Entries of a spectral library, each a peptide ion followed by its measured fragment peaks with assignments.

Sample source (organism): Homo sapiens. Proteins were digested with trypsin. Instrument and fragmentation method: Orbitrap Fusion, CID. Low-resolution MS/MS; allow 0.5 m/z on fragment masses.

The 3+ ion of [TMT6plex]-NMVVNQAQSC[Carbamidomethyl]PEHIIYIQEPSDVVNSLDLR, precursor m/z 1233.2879
m/z 475.29; rel_int 95; id b2
m/z 546.16; rel_int 102; id a3
m/z 673.34; rel_int 215; id b4
m/z 818.60; rel_int 110
m/z 849.22; rel_int 171
m/z 863.25; rel_int 379; id b13^2
m/z 905.94; rel_int 195
m/z 911.61; rel_int 86
m/z 915.43; rel_int 272; id y8 or b6
m/z 916.51; rel_int 295
m/z 919.84; rel_int 503; id b14^2
m/z 920.70; rel_int 272
m/z 976.25; rel_int 1000; id b15^2
m/z 977.16; rel_int 476
m/z 986.60; rel_int 157; id b7
m/z 1030.88; rel_int 84
m/z 1031.58; rel_int 112
m/z 1035.00; rel_int 83
m/z 1040.36; rel_int 88
m/z 1056.15; rel_int 111; id y18^2
m/z 1057.76; rel_int 444; id b16^2
m/z 1058.67; rel_int 365
m/z 1059.35; rel_int 90
m/z 1068.95; rel_int 108
m/z 1077.56; rel_int 143
m/z 1079.39; rel_int 109
m/z 1101.35; rel_int 92
m/z 1105.67; rel_int 155
m/z 1113.71; rel_int 188
m/z 1114.70; rel_int 535
m/z 1117.59; rel_int 86; id y10
m/z 1169.19; rel_int 89; id y20^2 or b18-18^2
m/z 1178.39; rel_int 284; id b18^2
m/z 1179.08; rel_int 143
m/z 1214.69; rel_int 938; id y11
m/z 1215.67; rel_int 701; id y11+i
m/z 1216.83; rel_int 126
m/z 1333.97; rel_int 92
m/z 1343.87; rel_int 163
m/z 1345.83; rel_int 197
m/z 1361.83; rel_int 154
m/z 1392.33; rel_int 144; id y24^2 or b22^2
m/z 1393.17; rel_int 82
m/z 1442.96; rel_int 86
m/z 1453.75; rel_int 83; id y13-18
m/z 1454.69; rel_int 159; id y13-17
m/z 1455.67; rel_int 298
m/z 1457.56; rel_int 101
m/z 1471.67; rel_int 89; id y13
m/z 1472.94; rel_int 261
m/z 1548.77; rel_int 117
m/z 1563.31; rel_int 89
m/z 1584.78; rel_int 160; id y14
m/z 1585.83; rel_int 478
m/z 1587.71; rel_int 114; id b12
m/z 1588.52; rel_int 150
m/z 1698.28; rel_int 104
m/z 1706.18; rel_int 201; id b28^2
m/z 1707.07; rel_int 865
m/z 1747.86; rel_int 243; id y15
m/z 1748.89; rel_int 375
m/z 1751.19; rel_int 99
m/z 1860.94; rel_int 157; id y16
m/z 1862.03; rel_int 172; id y16+i
P(correct): 0.99

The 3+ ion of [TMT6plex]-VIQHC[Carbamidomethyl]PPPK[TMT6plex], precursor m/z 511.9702
m/z 195.01; rel_int 23
m/z 230.16; rel_int 74
m/z 237.26; rel_int 48
m/z 247.21; rel_int 25
m/z 285.74; rel_int 246; id y3^2 or b3^2
m/z 334.21; rel_int 1000; id y4^2
m/z 334.92; rel_int 115
m/z 354.19; rel_int 57
m/z 362.64; rel_int 87
m/z 376.32; rel_int 70; id y1
m/z 388.73; rel_int 66
m/z 394.69; rel_int 49
m/z 414.22; rel_int 158; id y5^2
m/z 420.35; rel_int 191
m/z 425.53; rel_int 58
m/z 426.15; rel_int 28
m/z 434.21; rel_int 734; id b5^2
m/z 434.85; rel_int 241
m/z 458.46; rel_int 100
m/z 459.39; rel_int 23
m/z 467.67; rel_int 27
m/z 470.31; rel_int 26
m/z 473.28; rel_int 147; id y2
m/z 474.23; rel_int 30; id y2+i
m/z 475.95; rel_int 33
m/z 476.62; rel_int 32
m/z 480.16; rel_int 163
m/z 480.77; rel_int 33
m/z 482.79; rel_int 103; id y6^2 or b6^2
m/z 483.68; rel_int 33
m/z 484.98; rel_int 49
m/z 490.85; rel_int 125
m/z 492.02; rel_int 29
m/z 493.46; rel_int 24
m/z 494.40; rel_int 59
m/z 496.08; rel_int 43
m/z 497.11; rel_int 46
m/z 499.91; rel_int 43
m/z 500.97; rel_int 33
m/z 502.92; rel_int 129
m/z 504.62; rel_int 44
m/z 505.56; rel_int 79
m/z 506.34; rel_int 71
m/z 570.43; rel_int 167; id y3 or b3
m/z 571.60; rel_int 23
m/z 581.08; rel_int 23
m/z 618.39; rel_int 24
m/z 644.39; rel_int 23
m/z 652.81; rel_int 64
m/z 666.44; rel_int 27
m/z 667.45; rel_int 532; id y4
m/z 668.38; rel_int 151; id y4+i
m/z 673.79; rel_int 26
m/z 681.18; rel_int 36
m/z 688.60; rel_int 257
m/z 689.58; rel_int 87
m/z 690.56; rel_int 22
m/z 707.49; rel_int 130; id b4
m/z 864.40; rel_int 33
m/z 865.49; rel_int 43
m/z 866.55; rel_int 53
m/z 867.47; rel_int 382; id b5
m/z 868.46; rel_int 151; id b5+i
m/z 869.61; rel_int 38
P(correct): 0.99

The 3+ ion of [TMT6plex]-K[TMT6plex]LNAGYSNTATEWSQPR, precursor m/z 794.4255
m/z 272.14; rel_int 197; id y2
m/z 385.55; rel_int 198
m/z 407.85; rel_int 412; id b3^2
m/z 429.33; rel_int 186
m/z 443.25; rel_int 193; id b4^2 or y7-18^2
m/z 471.81; rel_int 578; id b5^2
m/z 487.25; rel_int 396; id y4
m/z 539.31; rel_int 518
m/z 553.41; rel_int 961; id b6^2
m/z 596.70; rel_int 719
m/z 644.90; rel_int 305
m/z 653.81; rel_int 875; id b8^2
m/z 673.36; rel_int 1000; id y5
m/z 682.38; rel_int 250
m/z 695.42; rel_int 343
m/z 704.23; rel_int 544
m/z 704.98; rel_int 685
m/z 731.15; rel_int 541
m/z 739.98; rel_int 704; id b10^2
m/z 743.69; rel_int 308
m/z 744.46; rel_int 203
m/z 745.21; rel_int 214
m/z 761.53; rel_int 447
m/z 762.50; rel_int 266
m/z 768.42; rel_int 173
m/z 772.35; rel_int 184
m/z 774.07; rel_int 539
m/z 776.51; rel_int 980
m/z 777.58; rel_int 201
m/z 778.77; rel_int 250
m/z 779.82; rel_int 315
m/z 781.76; rel_int 345
m/z 782.94; rel_int 933
m/z 785.34; rel_int 306
m/z 786.03; rel_int 287
m/z 788.73; rel_int 939; id parent-18^3
m/z 802.40; rel_int 198; id y6
m/z 814.56; rel_int 240; id b3
m/z 833.08; rel_int 193
m/z 846.07; rel_int 437
m/z 855.12; rel_int 794; id b12^2
m/z 892.39; rel_int 202
m/z 893.46; rel_int 223
m/z 903.46; rel_int 966; id y7
m/z 904.43; rel_int 177; id y7+i
m/z 920.94; rel_int 231
m/z 934.22; rel_int 284
m/z 974.54; rel_int 774; id y8
m/z 975.39; rel_int 313; id y8+i
m/z 991.56; rel_int 202; id b14^2
m/z 1046.61; rel_int 278; id b15-18^2
m/z 1055.42; rel_int 258; id b15^2
m/z 1056.07; rel_int 240
m/z 1075.54; rel_int 421; id y9
m/z 1076.66; rel_int 197; id y9+i
m/z 1104.28; rel_int 309; id b16^2
m/z 1105.48; rel_int 252
m/z 1112.28; rel_int 683
m/z 1113.33; rel_int 877
m/z 1114.16; rel_int 530
m/z 1189.56; rel_int 243; id y10
m/z 1230.72; rel_int 322
m/z 1276.59; rel_int 230; id y11
m/z 1277.63; rel_int 178; id y11+i
P(correct): 0.99